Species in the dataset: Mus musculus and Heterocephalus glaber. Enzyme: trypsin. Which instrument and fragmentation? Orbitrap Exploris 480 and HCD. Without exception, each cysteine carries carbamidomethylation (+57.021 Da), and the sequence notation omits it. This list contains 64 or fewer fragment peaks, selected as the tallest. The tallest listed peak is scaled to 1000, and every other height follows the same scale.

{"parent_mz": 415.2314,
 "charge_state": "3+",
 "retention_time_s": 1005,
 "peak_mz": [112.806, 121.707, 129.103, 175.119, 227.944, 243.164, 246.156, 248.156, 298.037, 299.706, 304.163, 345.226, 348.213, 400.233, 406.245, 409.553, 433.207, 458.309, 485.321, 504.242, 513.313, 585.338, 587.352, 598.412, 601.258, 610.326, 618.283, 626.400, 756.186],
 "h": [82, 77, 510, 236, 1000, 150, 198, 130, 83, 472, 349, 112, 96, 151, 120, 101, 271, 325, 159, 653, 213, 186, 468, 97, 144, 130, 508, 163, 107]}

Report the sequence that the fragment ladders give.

Given a precursor m/z of 415.2314 and a charge of 3+, the neutral mass equals 1242.672 Da.

With water plus a proton (19.018) as the starting point, the y ladder from the C-terminus reads:
y1 175.119: +156.101 = R
y2 304.163: +129.044 = E
y3 433.207: +129.044 = E
y4 504.242: +71.035 = A
y5 618.283: +114.041 = N
Remainder from the last y ion to MH+: 625.40 = residues left unassigned

b series, read from the N-terminus, starting from a proton (1.007):
b ion 400.233: +399.226 = residues left unassigned
b ion 513.313: +113.080 = L/I
b ion 626.400: +113.087 = L/I

These steps get as far as {399.226}LLNAEER, leaving the gaps open. Each L may be isoleucine.

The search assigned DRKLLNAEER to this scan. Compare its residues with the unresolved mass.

The gap of 399.226 is DRK, calculated 399.223.
The whole peptide comes to 1242.668 Da, against 1242.672 measured.

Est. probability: 99%
Ions assigned: 175.12 is y1+, 248.16 is b4-H2O++, 304.16 is y2+, 400.23 is b3+, 406.25 is b7++, 409.55 is precursor-NH3+++, 433.21 is y3+, 485.32 is a4+, 504.24 is y4+, 513.31 is b4+, 601.26 is y5-NH3+, 618.28 is y5+, 626.40 is b5+